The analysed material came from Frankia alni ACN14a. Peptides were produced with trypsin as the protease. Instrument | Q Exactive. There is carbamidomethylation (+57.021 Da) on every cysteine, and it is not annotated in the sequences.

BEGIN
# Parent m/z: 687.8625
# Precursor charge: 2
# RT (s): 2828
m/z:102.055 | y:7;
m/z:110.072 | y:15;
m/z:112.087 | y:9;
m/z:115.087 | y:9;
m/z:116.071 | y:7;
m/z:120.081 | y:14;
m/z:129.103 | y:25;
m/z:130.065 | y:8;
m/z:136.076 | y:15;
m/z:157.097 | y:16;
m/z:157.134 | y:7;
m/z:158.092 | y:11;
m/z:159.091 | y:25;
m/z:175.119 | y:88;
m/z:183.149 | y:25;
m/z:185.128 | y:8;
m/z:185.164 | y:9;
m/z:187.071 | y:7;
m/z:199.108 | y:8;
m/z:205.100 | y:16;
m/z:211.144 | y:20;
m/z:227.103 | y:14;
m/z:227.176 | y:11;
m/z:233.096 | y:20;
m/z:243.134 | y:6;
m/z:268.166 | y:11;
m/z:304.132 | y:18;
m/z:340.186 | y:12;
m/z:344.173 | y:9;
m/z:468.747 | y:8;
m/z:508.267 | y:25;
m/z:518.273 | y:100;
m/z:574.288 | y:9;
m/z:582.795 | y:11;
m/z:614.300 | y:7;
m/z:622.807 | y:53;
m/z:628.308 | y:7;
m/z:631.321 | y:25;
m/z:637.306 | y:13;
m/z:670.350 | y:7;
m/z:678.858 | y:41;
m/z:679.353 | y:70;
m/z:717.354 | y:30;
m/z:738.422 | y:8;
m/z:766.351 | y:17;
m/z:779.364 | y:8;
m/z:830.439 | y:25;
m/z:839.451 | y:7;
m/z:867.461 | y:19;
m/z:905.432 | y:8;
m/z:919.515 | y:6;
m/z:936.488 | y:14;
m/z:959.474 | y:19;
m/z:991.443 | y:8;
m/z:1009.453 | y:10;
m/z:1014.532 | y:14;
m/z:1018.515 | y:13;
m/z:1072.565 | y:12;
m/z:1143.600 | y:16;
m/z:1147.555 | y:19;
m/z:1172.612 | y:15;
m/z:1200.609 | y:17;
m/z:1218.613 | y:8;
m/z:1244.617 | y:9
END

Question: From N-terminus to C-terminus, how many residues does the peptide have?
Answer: The peptide is 10 residues long.

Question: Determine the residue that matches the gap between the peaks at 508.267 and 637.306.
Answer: A difference of 129.039 is observed; it matches glutamate (E), residue mass 129.043.

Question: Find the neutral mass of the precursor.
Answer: Result 1373.710 Da; calc: (m/z − 1.00728) × 2.

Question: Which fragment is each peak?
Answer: [(175.119, "y1"), (508.267, "y3"), (637.306, "y4"), (766.351, "y5"), (518.273, "y7++"), (582.795, "y8++"), (631.321, "y9++"), (211.144, "b2"), (340.186, "b3"), (738.422, "b6"), (867.461, "b7"), (1014.532, "b8"), (1200.609, "b9"), (158.092, "y1-NH3"), (344.173, "y2-NH3"), (905.432, "y6-NH3"), (1018.515, "y7-NH3"), (1147.555, "y8-NH3"), (574.288, "y8-NH3++"), (1244.617, "y9-NH3"), (622.807, "y9-NH3++"), (183.149, "a2"), (1172.612, "a9"), (678.858, "precursor-H2O++"), (679.353, "precursor-NH3++"), (199.108, "internal-PE-CO"), (227.103, "internal-PE"), (243.134, "internal-EL"), (102.055, "Imm-E"), (112.087, "Imm-R-NH3"), (120.081, "Imm-F"), (159.091, "Imm-W")]

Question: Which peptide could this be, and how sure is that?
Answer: LPELREEFWR
ID confidence: 99%
Another precursor seems to contribute: TMALELGEDQIR, 2+, precursor 688.35. Ions: b2 233.096, b3 304.132, y6 717.354, y7 830.439, y8 959.474, y9 1072.565, y10 1143.600